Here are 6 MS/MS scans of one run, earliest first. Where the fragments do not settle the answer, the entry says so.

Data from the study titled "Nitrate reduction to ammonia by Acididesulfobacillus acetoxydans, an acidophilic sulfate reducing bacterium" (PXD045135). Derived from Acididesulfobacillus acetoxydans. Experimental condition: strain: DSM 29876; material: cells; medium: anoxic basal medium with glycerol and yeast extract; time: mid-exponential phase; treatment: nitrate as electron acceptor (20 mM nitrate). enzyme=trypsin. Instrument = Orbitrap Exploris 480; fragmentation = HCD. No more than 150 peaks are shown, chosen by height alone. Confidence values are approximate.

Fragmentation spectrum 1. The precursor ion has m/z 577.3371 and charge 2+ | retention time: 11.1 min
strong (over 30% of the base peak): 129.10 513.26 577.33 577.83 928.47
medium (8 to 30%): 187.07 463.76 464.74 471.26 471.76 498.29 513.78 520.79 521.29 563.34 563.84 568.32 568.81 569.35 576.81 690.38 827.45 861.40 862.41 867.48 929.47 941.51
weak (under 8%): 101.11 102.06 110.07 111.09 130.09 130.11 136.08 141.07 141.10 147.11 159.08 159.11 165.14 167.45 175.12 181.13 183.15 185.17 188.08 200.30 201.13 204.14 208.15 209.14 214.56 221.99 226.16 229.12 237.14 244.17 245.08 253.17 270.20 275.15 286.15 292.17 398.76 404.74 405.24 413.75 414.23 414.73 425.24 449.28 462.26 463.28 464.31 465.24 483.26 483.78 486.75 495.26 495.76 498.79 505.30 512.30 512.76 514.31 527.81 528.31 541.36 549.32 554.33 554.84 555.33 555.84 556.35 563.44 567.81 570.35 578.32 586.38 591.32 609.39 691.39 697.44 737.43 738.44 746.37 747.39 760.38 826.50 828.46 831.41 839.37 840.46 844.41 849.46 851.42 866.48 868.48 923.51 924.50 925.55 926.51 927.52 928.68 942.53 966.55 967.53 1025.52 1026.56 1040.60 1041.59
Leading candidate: KVVHVELSSR (90%)
Chemical formula: C50H88N16O15
Calculated monoisotopic mass: 1152.6615 Da
Share of listed intensity explained: 5%
Bonds covered: 4 of 9
Source protein: 2Fe-2S ferredoxin-type iron-sulfur binding domain protein (DEACI_0771, A0A8S0XXD4)
Position in protein: 585-594
Measured neutral mass: 1152.660 Da
Marked peaks:
mz,ion
175.12,y1 +R
690.38,y6
414.23,y7++ +H
926.51,y8 +V
463.76,y8++
101.11,a1
102.06,E immonium
110.07,H immonium
414.73,y7++ M+1

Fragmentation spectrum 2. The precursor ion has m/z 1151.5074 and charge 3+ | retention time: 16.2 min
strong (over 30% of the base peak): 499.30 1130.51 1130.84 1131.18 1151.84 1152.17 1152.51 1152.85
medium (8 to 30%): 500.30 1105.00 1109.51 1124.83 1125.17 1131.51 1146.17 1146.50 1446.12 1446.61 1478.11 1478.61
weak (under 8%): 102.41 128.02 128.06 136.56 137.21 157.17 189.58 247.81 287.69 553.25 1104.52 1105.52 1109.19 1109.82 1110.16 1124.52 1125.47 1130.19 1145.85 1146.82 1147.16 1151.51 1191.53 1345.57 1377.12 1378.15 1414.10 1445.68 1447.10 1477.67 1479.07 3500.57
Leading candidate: KYM[+15.9949]NM[+15.9949]STGQGDSRGPWNQGSGTSYESDPNLR (60%); else something else (40%)
Measured neutral mass: 3451.500 Da
Marked peaks:
mz,ion
499.30,y4
1104.52,y20++
1377.12,y26++
553.25,b4
500.30,y4 M+1

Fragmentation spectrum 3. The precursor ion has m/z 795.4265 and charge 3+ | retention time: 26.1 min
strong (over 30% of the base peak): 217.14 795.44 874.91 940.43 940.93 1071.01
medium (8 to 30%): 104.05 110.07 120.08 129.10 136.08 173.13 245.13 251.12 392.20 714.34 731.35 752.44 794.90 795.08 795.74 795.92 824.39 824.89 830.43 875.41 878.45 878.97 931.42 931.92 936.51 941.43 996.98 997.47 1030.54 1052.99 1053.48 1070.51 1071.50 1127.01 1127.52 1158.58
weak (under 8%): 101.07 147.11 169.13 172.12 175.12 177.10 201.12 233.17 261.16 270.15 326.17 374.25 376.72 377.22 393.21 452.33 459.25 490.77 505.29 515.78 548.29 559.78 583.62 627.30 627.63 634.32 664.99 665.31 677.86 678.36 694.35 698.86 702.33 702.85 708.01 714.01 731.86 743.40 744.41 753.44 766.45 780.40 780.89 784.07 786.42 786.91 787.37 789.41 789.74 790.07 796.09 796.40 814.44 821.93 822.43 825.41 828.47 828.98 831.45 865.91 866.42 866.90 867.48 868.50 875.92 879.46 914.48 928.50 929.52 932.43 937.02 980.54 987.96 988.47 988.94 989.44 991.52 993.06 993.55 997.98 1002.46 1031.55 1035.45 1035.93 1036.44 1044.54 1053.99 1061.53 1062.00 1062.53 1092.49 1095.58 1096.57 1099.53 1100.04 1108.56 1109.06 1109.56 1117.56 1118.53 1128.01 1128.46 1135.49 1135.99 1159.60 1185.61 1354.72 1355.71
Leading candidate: KPLIWDNYPVNDYTYVQKK (90%)
Chemical formula: C113H166N26O31
Calculated monoisotopic mass: 2383.2212 Da
Share of listed intensity explained: 10%
Bonds covered: 8 of 18
Source protein: Bifunctional protein NCOAT (DEACI_2630, A0A8S0WGM1)
Position in protein: 294-312
Measured neutral mass: 2383.258 Da
Marked peaks:
mz,ion
147.11,y1 +K
766.45,y6
929.52,y7 +Y
1044.54,y8 +D
1158.58,y9 +N
1354.72,y11 +PV
677.86,y11++
452.33,b4
867.48,b7 +WDN
1030.54,b8 +Y
515.78,b8++
129.10,y1-H2O
789.41,p-H2O+++
101.07,Q immonium
136.08,Y immonium
678.36,y11++ M+1
789.74,p-H2O+++ M+1
1031.55,b8 M+1

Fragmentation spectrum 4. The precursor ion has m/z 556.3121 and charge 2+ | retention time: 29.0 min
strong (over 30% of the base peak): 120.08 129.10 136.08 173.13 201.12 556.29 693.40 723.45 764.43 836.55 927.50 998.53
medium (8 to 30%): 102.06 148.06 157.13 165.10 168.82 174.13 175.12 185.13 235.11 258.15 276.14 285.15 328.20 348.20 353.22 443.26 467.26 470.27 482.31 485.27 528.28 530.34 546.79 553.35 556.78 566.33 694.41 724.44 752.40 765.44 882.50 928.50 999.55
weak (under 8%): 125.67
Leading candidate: IAYAYLLER (99%)
Chemical formula: C53H82N12O14
Calculated monoisotopic mass: 1110.6073 Da
Share of listed intensity explained: 39%
Bonds covered: 6 of 8
Source protein: HD/PDEase domain protein (DEACI_0548, A0A8S0WLA2)
Position in protein: 43-51
Measured neutral mass: 1110.610 Da
Marked peaks:
mz,ion
175.12,y1 +R
530.34,y4 +LLE
693.40,y5 +Y
764.43,y6 +A
927.50,y7 +Y
998.53,y8 +A
185.13,b2 +IA
348.20,b3 +Y
157.13,a2
102.06,E immonium
136.08,Y immonium
694.41,y5 M+1
928.50,y7 M+1
999.55,y8 M+1

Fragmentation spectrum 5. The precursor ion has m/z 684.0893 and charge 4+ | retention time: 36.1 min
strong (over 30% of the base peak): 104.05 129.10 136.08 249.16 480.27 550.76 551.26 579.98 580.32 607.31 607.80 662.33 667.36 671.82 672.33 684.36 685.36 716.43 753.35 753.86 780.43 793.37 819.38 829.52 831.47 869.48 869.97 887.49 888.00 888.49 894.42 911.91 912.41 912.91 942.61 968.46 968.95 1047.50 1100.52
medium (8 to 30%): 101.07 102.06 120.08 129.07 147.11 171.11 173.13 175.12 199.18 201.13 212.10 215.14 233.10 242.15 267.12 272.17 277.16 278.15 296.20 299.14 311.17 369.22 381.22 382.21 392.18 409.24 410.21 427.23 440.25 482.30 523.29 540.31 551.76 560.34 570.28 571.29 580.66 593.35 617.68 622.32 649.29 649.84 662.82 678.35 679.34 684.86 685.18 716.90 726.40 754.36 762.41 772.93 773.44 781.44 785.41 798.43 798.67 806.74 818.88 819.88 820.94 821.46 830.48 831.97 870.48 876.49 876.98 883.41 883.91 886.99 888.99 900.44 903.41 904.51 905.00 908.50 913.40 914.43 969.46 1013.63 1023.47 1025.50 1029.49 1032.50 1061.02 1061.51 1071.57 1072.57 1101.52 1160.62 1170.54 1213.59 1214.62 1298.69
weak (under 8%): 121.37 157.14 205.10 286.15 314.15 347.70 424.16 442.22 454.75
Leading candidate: AGTSPTVAILGEMYELGEESKSGHNR (90%)
Chemical formula: C115H185N33O42S
Calculated monoisotopic mass: 2732.3076 Da
Share of listed intensity explained: 34%
Bonds covered: 13 of 25
Source protein: UDP-N-acetylmuramoyl-tripeptide--D-alanyl-D-alanine ligase (murF, A0A8S0WHS8)
Position in protein: 367-392
Measured neutral mass: 2732.328 Da
Marked peaks:
mz,ion
175.12,y1 +R
570.28,y5
785.41,y7 +SK
914.43,y8 +E
1100.52,y10 +GE
550.76,y10++
1213.59,y11 +L
607.31,y11++
671.82,y12++ +E
753.35,y13++ +Y
818.88,y14++ +M
883.41,y15++ +E
911.91,y16++ +G
968.46,y17++ +L
129.07,b2 +AG
798.43,b9
205.10,y3-NH3++
1025.50,y9-H2O
662.82,y12-H2O++
903.41,y16-NH3++
212.10,b3-H2O
299.14,b4-H2O
780.43,b9-H2O
101.07,a2
369.22,int PTVA
424.16,int EMY
482.30,int PTVAI
102.06,E immonium
104.05,M immonium
136.08,Y immonium
551.26,y10++ M+1
551.76,y10++ M+2
753.86,y13++ M+1
754.36,y13++ M+2
883.91,y15++ M+1
912.41,y16++ M+1
912.91,y16++ M+2
968.95,y17++ M+1
969.46,y17++ M+2
1101.52,y10 M+1

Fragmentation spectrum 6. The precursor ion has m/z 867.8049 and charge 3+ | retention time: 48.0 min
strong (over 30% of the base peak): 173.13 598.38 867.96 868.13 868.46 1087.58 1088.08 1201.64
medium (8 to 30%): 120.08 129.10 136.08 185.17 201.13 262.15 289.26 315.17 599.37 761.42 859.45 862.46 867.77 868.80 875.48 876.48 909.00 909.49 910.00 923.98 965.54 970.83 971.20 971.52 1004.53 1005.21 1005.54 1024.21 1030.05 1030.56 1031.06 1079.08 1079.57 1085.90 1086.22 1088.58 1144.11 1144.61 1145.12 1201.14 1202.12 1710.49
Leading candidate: SLNLDELPRFLDLAENYPLNVR (90%)
Chemical formula: C117H185N31O36
Calculated monoisotopic mass: 2600.3599 Da
Share of listed intensity explained: 55%
Bonds covered: 9 of 21
Source protein: GTP 3',8-cyclase (moaA, A0A8S0X4F2)
Position in protein: 163-184
Measured neutral mass: 2600.393 Da
Marked peaks:
mz,ion
598.38,y5
875.48,y7 +NY
1004.53,y8 +E
909.00,y15++
965.54,y16++ +L
1030.05,y17++ +E
1087.58,y18++ +D
1144.11,y19++ +L
1201.14,y20++ +N
201.13,b2 +SL
315.17,b3 +N
1079.08,y18-NH3++
173.13,a2
120.08,F immonium
136.08,Y immonium
909.49,y15++ M+1
910.00,y15++ M+2
1005.54,y8 M+1
1030.56,y17++ M+1
1031.06,y17++ M+2
1079.57,y18-NH3++ M+1
1088.08,y18++ M+1
1088.58,y18++ M+2
1144.61,y19++ M+1
1145.12,y19++ M+2
1201.64,y20++ M+1